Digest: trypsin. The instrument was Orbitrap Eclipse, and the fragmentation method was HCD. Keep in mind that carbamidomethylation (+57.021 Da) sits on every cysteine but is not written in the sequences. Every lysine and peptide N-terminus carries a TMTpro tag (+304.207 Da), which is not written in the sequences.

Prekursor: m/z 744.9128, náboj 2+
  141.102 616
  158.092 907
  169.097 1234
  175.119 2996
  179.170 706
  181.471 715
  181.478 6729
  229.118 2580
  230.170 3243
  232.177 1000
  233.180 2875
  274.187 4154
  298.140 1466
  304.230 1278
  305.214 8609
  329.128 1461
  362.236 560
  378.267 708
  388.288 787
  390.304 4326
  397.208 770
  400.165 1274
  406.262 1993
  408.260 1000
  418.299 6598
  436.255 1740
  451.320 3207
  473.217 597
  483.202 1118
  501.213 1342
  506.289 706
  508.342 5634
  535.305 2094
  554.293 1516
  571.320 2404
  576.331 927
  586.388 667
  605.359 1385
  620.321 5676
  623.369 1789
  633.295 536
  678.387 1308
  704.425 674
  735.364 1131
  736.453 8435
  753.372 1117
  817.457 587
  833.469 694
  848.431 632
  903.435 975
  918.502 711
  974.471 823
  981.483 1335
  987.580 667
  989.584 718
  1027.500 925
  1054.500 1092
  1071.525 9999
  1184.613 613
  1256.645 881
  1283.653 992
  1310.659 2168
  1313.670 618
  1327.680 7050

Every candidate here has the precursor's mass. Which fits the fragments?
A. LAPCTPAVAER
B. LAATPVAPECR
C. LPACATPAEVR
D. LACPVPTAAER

The answer is C. Count of matched b and y ions: 5 for A, 3 for B, 10 for C and 3 for D.

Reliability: 99%
What each peak is:
y10: 1071.525
whole tag: 305.214
b1: 418.299
a1: 390.304
y2: 274.187
y1: 175.119
y5: 571.320
y5-NH3: 554.293
int PAE: 298.140
int PAC: 329.128
int PACAT: 501.213
int PACA: 400.165
y10-NH3: 1054.500
y8: 903.435
y1-NH3: 158.092
y9: 974.471
int PAEV: 397.208
b6: 918.502
b3: 586.388
b5: 817.457